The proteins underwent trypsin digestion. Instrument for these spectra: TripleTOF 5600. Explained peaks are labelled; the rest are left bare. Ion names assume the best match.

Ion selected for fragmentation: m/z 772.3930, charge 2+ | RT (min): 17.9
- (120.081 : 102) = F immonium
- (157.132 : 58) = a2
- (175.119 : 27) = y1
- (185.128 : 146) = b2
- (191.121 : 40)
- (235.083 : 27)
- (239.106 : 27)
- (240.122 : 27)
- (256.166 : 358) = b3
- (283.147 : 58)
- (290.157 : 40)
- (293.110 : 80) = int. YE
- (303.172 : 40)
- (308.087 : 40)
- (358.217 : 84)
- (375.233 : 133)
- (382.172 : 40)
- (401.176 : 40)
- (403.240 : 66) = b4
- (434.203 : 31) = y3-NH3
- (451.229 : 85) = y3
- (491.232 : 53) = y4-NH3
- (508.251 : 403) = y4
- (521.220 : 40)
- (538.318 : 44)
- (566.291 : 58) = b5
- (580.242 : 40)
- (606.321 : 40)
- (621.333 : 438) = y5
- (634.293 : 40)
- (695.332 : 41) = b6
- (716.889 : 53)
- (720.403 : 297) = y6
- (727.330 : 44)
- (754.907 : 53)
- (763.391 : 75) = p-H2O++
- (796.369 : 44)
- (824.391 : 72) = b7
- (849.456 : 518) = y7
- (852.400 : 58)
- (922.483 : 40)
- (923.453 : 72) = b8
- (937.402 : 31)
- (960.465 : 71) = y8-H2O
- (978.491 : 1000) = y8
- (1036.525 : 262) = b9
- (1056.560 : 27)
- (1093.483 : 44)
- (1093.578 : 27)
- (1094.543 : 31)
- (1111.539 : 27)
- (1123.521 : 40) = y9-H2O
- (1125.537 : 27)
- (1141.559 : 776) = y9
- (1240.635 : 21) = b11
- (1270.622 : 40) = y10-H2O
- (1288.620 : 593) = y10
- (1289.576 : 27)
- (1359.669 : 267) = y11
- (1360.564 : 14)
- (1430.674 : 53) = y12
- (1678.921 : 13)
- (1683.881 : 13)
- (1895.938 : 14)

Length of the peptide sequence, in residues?
Residues: 13.

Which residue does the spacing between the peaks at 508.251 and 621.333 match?
Taking the difference yields 113.082, in agreement with leucine or isoleucine (L/I), residue mass 113.084.

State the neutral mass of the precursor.
In daltons, 1542.771, from (m/z − 1.00728) × 2.

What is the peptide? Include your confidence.
- LAAFYEEVLGFER	99%

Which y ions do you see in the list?
y1, y3, y4, y5, y6, y7, y8, y9, y10, y11 and y12.

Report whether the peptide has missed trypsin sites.
Zero.